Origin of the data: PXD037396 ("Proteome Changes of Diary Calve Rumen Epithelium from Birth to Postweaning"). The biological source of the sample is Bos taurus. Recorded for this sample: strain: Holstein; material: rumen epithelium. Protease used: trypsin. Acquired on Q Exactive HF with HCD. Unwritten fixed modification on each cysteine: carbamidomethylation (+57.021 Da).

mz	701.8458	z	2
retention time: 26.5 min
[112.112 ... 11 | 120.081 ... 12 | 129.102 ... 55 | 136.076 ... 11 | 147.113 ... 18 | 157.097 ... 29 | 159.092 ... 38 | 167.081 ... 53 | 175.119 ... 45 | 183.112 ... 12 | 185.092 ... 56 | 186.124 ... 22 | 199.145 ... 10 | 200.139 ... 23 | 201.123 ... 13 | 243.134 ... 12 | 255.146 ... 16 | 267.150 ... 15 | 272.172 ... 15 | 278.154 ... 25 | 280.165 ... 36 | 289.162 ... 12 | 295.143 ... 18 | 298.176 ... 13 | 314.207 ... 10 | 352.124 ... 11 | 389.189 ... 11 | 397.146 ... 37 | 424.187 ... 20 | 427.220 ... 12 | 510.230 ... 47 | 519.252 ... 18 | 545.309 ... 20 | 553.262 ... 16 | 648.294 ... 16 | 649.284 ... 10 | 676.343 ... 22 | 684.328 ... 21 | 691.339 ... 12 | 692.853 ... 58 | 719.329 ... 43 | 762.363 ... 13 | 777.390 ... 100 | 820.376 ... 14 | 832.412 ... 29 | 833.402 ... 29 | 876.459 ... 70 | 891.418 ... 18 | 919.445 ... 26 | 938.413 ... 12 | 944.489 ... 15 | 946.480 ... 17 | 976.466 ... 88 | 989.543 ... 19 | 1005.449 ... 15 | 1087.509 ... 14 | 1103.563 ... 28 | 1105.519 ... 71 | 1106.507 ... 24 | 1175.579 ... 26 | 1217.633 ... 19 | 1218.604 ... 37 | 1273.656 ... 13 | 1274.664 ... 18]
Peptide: (+26)-ASLEGSLAETENR
Match probability: 85%
Other candidates: something unlisted, 15%
Mods: an acetaldehyde adduct on the N-terminus
Share of listed intensity explained: 37%
Backbone bonds with an ion: 10 of 12
Measured neutral mass: 1401.677 Da
Order not shown by the fragments: A1-S2, T10-E11
Explained peaks:
m/z 175.12: y1+
m/z 289.16: y2+
m/z 519.25: y4+
m/z 648.29: y5+
m/z 719.33: y6+
m/z 832.41: y7+
m/z 919.45: y8+
m/z 976.47: y9+
m/z 1105.52: y10+
m/z 553.26: y10++
m/z 1218.60: y11+
m/z 185.09: b2+
m/z 298.18: b3+
m/z 427.22: b4+
m/z 1087.51: y10-H2O+
m/z 167.08: b2-H2O+
m/z 280.17: b3-H2O+
m/z 157.10: a2+